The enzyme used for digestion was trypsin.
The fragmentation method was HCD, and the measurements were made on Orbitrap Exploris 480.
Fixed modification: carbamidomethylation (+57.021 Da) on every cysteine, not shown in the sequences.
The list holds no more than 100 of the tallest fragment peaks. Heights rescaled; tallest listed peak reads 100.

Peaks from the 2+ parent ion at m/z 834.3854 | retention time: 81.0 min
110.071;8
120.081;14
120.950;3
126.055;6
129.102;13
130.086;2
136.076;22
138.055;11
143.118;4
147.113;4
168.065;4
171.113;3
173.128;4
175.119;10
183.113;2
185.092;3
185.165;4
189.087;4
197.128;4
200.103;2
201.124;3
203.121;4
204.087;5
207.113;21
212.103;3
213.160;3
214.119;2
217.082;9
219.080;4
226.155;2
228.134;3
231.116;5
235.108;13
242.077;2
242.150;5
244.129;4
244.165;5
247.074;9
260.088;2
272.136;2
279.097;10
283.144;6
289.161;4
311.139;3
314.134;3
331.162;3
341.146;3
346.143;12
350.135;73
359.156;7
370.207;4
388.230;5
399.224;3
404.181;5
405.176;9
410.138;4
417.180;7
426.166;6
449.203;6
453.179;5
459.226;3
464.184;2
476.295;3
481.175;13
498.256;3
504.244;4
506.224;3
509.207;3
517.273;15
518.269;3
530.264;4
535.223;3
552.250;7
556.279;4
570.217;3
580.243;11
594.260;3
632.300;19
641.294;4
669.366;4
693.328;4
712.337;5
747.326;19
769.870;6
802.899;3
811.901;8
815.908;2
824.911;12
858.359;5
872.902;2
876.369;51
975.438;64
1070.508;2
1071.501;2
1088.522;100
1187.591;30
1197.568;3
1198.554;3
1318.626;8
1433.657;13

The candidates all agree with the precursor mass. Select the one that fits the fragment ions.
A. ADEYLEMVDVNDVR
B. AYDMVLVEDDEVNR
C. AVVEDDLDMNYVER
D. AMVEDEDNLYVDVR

B
Totals of matched b and y ions: 1 for A, 17 for B, 3 for C and 1 for D.

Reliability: 0.99
Fragment ions: 175.12 y1; 289.16 y2; 388.23 y3; 517.27 y4; 632.30 y5; 747.33 y6; 876.37 y7; 975.44 y8; 1088.52 y9; 1187.59 y10; 1318.63 y11; 1433.66 y12; 235.11 b2; 350.14 b3; 481.18 b4; 580.24 b5; 693.33 b6; 272.14 y2-NH3; 858.36 y7-H2O; 1070.51 y9-H2O; 1071.50 y9-NH3; 207.11 a2; 453.18 a4; 552.25 a5; 185.17 VL-CO internal; 203.12 MV-CO internal; 213.16 VL internal; 214.12 VN internal; 219.08 DM-CO internal; 231.12 MV internal; 247.07 DM internal; 279.10 YD internal; 346.14 DMV internal; 410.14 YDM internal; 459.23 DMVL internal; 509.21 YDMV internal; 136.08 Imm-Y